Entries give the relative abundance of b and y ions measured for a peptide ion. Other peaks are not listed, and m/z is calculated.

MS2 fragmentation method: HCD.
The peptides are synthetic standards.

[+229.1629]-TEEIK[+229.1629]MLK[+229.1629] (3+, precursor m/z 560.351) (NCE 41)
331.218 (28.0) b1
376.276 (100.0) y1
460.260 (40.0) b2
489.360 (41.0) y2
530.326 (25.0) b5++
545.875 (31.0) y5++
589.303 (69.0) b3
595.846 (30.0) b6++
610.396 (19.0) y6++
620.400 (58.0) y3
652.388 (18.0) b7++
674.917 (19.0) y7++
702.387 (32.0) b4

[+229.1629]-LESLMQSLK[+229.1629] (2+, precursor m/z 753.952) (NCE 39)
343.254 (67.0) b1
376.276 (100.0) y1
472.297 (76.0) b2
489.360 (39.0) y2
559.329 (68.0) b3
576.392 (58.0) y3
672.413 (68.0) b4
704.450 (41.0) y4
803.453 (42.0) b5
835.491 (42.0) y5
931.512 (31.0) b6
948.575 (12.0) y6
1018.544 (26.0) b7
1035.607 (20.0) y7
1131.628 (8.0) b8
1164.650 (17.0) y8

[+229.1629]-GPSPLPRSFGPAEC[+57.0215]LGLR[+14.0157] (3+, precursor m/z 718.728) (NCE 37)
189.135 (81.0) y1
287.192 (43.0) b1
302.219 (4.0) y2
359.240 (8.0) y3
384.244 (3.0) b2
465.247 (11.0) y8++
467.787 (23.0) b7++
471.276 (76.0) b3
472.324 (3.0) y4
493.758 (3.0) y9++
511.303 (7.0) b8++
584.837 (3.0) b9++
613.348 (17.0) b10++
632.355 (22.0) y5
661.875 (4.0) b11++
681.413 (100.0) b5
697.393 (27.0) b12++
737.385 (14.0) y13++
761.397 (9.0) y6
761.914 (39.0) b13++
832.435 (9.0) y7
841.930 (30.0) b14++
842.454 (39.0) y15++
885.970 (4.0) y16++
898.472 (13.0) b15++
926.982 (48.0) b16++
929.487 (20.0) y8
934.496 (37.0) y17++
983.525 (24.0) b17++
986.509 (23.0) y9
1133.577 (9.0) y10
1220.609 (17.0) y11

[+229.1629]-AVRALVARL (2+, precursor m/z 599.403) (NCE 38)
132.102 (3.4) y1
288.203 (5.7) y2
301.207 (13.8) b1
370.753 (3.4) b5++
399.769 (1.1) y7++
400.276 (9.2) b2
420.287 (5.7) b6++
449.303 (5.7) y8++
455.805 (9.2) b7++
458.309 (3.4) y4
533.856 (100.0) b8++
556.377 (12.6) b3
571.393 (4.6) y5
642.430 (14.9) y6
740.498 (4.6) b5
798.531 (3.4) y7
839.566 (4.6) b6
910.604 (17.2) b7

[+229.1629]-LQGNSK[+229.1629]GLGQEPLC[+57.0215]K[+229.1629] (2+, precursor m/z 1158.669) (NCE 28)
343.254 (18.0) b1
376.276 (32.0) y1
471.313 (15.0) b2
528.334 (3.0) b3
536.306 (24.0) y2
642.377 (8.0) b4
721.430 (5.0) b10++
729.409 (6.0) b5
746.443 (100.0) y4
785.951 (20.0) b11++
794.468 (6.0) y10++
834.478 (3.0) b12++
837.984 (8.0) y11++
875.486 (16.0) y5
891.020 (7.0) b13++
895.006 (3.0) y12++
923.516 (13.0) y13++
971.035 (13.0) b14++
987.546 (25.0) y14++
1003.544 (4.0) y6
1060.566 (22.0) y7
1086.667 (14.0) b6
1143.689 (8.0) b7
1230.671 (15.0) y9
1256.773 (12.0) b8
1441.853 (6.0) b10
1570.895 (20.0) b11

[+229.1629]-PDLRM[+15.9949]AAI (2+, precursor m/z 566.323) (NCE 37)
132.102 (23.0) y1
203.139 (27.0) y2
274.176 (2.0) y3
356.221 (31.0) b4++
429.739 (33.0) b5++
442.250 (100.0) b2
465.257 (26.0) b6++
500.776 (28.0) b7++
555.334 (9.0) b3
577.313 (2.0) y5
690.397 (13.0) y6
711.435 (5.0) b4
858.471 (2.0) b5
929.508 (1.0) b6
1000.545 (1.0) b7